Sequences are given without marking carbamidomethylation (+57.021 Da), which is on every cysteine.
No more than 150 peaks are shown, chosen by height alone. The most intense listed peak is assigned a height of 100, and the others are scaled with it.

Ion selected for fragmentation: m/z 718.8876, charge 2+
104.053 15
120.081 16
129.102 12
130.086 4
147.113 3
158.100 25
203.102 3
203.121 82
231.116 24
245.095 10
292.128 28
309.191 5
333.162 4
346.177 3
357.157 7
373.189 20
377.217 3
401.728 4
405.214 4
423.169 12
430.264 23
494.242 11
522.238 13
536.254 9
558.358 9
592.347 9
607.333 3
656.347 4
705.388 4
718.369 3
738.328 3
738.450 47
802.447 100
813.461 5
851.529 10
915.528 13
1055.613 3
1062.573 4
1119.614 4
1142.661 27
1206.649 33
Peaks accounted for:
147.11	y(1) +K
430.26	y(4) +PSV
558.36	y(5) +K
705.39	y(6) +M[Oxidation]
802.45	y(7) +P
401.73	y(7)++
915.53	y(8) +I
1119.61	y(10) +GF
1206.65	y(11) +S
231.12	b(2) +MV
522.24	b(5) +SGF
129.10	y(1)-H2O
130.09	y(1)-NH3
738.45	y(7)-CH4SO
851.53	y(8)-CH4SO
357.16	b(4)-H2O
203.12	a(2)
494.24	a(5)
245.10	int PM[Oxidation]
292.13	int SGF
373.19	int PM[Oxidation]K
405.21	int SGFI
104.05	M immonium
120.08	F immonium
Likeliest peptide: MVSGFIPM[Oxidation]KPSVK (prob. 0.99)
Monoisotopic mass: 1435.7567 Da
Mass error: +2.7 ppm
Intensity explained: 80%
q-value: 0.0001
Measured neutral mass: 1435.761 Da

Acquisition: The digesting enzyme was trypsin. The measurements were made on Q Exactive Plus.